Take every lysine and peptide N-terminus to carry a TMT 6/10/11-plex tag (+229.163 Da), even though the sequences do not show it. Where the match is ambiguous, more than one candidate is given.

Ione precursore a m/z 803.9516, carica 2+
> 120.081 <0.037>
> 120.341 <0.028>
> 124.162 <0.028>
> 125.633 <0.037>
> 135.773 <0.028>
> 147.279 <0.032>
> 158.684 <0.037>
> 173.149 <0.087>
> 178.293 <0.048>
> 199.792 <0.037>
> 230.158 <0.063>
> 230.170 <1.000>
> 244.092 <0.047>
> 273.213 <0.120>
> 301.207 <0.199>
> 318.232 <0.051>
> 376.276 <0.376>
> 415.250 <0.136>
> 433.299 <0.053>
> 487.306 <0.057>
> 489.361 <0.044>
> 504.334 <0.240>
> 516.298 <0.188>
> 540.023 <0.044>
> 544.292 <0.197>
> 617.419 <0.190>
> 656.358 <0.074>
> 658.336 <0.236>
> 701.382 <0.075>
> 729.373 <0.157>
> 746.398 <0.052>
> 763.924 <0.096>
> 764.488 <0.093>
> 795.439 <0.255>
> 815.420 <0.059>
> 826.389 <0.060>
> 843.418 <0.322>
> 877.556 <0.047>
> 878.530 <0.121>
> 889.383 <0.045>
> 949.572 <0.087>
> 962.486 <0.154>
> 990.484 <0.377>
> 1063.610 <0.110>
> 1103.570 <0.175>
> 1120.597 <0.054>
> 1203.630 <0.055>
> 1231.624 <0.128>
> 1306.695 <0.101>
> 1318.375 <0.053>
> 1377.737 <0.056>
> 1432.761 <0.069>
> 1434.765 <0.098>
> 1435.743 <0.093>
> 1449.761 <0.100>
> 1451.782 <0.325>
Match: ANENANFLQK (0.99)
Modifications: only the fixed ones; Molecular formula: C65[13C]8H117N17[15N]2O21; Monoisotopic mass: 1605.8881 Da; Cleavages seen: 9 of 9; Protein: CAP-Gly domain containing linker protein 1 (CLIP1, A0A8C0PT17); Protein positions: 968-977; Organism: Canis lupus; Stretches of unproven order: none
Explained peaks: 120.081 [imm(F)], 230.170 [intact tag], 244.092 [int. NE], 273.213 [a1], 301.207 [b1], 376.276 [y1], 415.250 [b2], 487.306 [y2-NH3], 504.334 [y2], 516.298 [a3], 544.292 [b3], 617.419 [y3], 658.336 [b4], 701.382 [a5], 729.373 [b5], 764.488 [y4], 795.439 [parent-NH3++], 815.420 [a6], 826.389 [b6-NH3], 843.418 [b6], 878.530 [y5], 949.572 [y6], 962.486 [a7], 990.484 [b7], 1063.610 [y7], 1103.570 [b8], 1203.630 [a9], 1231.624 [b9], 1306.695 [y9]

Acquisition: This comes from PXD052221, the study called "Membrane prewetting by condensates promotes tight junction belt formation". The analysed material came from Canis lupus familiaris. Conditions of this sample: strain: MDCK-II. The digestion used trypsin. Which instrument? Orbitrap Fusion Lumos.